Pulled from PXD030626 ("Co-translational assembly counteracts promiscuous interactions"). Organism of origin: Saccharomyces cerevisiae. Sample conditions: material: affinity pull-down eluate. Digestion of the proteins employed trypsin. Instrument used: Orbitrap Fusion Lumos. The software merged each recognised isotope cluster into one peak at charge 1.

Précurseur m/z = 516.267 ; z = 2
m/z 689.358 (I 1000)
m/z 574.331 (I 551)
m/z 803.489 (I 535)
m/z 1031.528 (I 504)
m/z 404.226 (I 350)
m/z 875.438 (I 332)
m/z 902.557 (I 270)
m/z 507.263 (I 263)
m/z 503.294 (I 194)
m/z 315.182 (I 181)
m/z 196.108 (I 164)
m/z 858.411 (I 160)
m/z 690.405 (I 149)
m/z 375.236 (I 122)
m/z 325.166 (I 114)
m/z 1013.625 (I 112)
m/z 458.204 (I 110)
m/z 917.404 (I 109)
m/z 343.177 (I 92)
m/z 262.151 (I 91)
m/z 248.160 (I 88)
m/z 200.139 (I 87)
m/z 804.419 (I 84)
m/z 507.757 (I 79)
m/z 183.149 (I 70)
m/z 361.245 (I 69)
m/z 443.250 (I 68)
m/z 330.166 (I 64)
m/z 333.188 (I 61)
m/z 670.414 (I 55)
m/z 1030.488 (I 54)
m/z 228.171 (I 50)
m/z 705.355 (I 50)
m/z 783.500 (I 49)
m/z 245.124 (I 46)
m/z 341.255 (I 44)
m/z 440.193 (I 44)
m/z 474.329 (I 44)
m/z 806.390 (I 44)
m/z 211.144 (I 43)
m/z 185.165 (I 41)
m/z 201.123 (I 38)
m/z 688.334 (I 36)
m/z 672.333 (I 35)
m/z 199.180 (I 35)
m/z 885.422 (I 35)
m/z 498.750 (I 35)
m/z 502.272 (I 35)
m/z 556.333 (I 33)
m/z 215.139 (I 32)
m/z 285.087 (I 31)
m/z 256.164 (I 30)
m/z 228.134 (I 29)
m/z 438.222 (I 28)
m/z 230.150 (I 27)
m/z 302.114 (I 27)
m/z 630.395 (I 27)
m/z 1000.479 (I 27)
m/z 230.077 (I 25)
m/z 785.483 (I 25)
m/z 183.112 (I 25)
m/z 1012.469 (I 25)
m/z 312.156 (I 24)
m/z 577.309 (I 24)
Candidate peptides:
1) [Formyl]-KWDAQLSR [85%]
Modified residues: formylation on the N-terminus
Calculated monoisotopic mass: 1030.5196 Da
Intensity explained: 55%
Bond coverage: 6 of 7
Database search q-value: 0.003
Species: Saccharomyces cerevisiae
Observed mass: 1030.519 Da
Residues whose order the peaks leave open: S7-R8
Peak annotations:
m/z 262.15: y2
m/z 375.24: y3
m/z 503.29: y4
m/z 574.33: y5
m/z 689.36: y6
m/z 875.44: y7
m/z 438.22: y7^2
m/z 343.18: b2
m/z 458.20: b3
m/z 245.12: y2-NH3
m/z 672.33: y6-NH3
m/z 858.41: y7-NH3
m/z 325.17: b2-H2O
m/z 440.19: b3-H2O
m/z 315.18: a2
m/z 507.26: parent-H2O^2
m/z 507.76: parent-NH3^2
m/z 1031.53: parent
m/z 183.11: int. LS-H2O
m/z 201.12: int. LS
m/z 302.11: int. WD